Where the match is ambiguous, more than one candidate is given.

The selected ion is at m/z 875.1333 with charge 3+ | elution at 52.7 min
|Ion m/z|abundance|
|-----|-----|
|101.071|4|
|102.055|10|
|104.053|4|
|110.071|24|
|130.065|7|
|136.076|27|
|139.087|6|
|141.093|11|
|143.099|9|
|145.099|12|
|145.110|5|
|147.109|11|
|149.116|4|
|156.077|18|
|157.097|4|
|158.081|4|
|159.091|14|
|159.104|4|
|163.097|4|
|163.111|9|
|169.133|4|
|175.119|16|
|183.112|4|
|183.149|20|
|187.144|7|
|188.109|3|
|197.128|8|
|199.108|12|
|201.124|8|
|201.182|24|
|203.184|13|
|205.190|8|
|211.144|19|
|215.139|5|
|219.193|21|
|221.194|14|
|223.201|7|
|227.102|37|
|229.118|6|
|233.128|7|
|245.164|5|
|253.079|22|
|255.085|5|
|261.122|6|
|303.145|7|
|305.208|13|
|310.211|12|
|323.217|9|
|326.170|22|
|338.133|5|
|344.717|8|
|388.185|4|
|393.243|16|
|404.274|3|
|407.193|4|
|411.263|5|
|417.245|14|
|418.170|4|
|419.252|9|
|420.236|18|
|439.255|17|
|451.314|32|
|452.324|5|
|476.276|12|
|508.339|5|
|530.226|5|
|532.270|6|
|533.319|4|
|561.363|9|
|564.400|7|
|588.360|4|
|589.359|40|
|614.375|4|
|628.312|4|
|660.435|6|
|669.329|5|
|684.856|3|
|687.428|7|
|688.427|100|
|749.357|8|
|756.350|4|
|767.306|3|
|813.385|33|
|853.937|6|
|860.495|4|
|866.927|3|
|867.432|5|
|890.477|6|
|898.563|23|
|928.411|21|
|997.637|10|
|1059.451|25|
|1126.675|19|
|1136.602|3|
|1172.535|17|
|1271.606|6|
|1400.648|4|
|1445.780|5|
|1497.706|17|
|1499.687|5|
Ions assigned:
y1 +R: 175.119
y3 +LE: 417.245
y4 +D: 532.270
y5 +H: 669.329
y7 +GS: 813.385
y7^2: 407.193
y8 +D: 928.411
y9 +M: 1059.451
y9^2: 530.226
y10 +L: 1172.535
y11 +V: 1271.606
y12 +E: 1400.648
y13 +P: 1497.706
y13^2: 749.357
b1 +[+304.2054]-N: 419.252
b2 +G: 476.276
b3 +L: 589.359
b4 +V: 688.427
b6 +PI: 898.563
b7 +V: 997.637
b8 +E: 1126.675
a3: 561.363
a4: 660.435
int(VP-CO): 169.133
int(PI-CO): 183.149
int(VP): 197.128
int(EP-CO): 199.108
int(VE-CO): 201.124
int(PI): 211.144
int(EP): 227.102
int(VE): 229.118
int(LVP): 310.211
int(VEP): 326.170
int(PIVE): 439.255
E immonium: 102.055
M immonium: 104.053
H immonium: 110.071
Match: [+304.2054]-NGLVPIVEPEVLMDGSHDLER
Posterior probability: 99%
Next best: none
Chemical formula: C107[13C]7H187N30[15N]O37S; Matched intensity: 54%; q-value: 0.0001; Protein match: Fructose-bisphosphate aldolase (C7M84_007122, A0A3R7MEN4); Observed mass: 2622.378 Da; Residues the ladder does not order: P5-I6, G15-S16, L19-E20

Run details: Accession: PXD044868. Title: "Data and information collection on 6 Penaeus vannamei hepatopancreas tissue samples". Source organism: Penaeus vannamei. Recorded for this sample: material: hepatopancreas; treatment: white spot syndrome virus infection; time: 12 h post infection. For digestion, trypsin was used. Recorded on Q Exactive HF.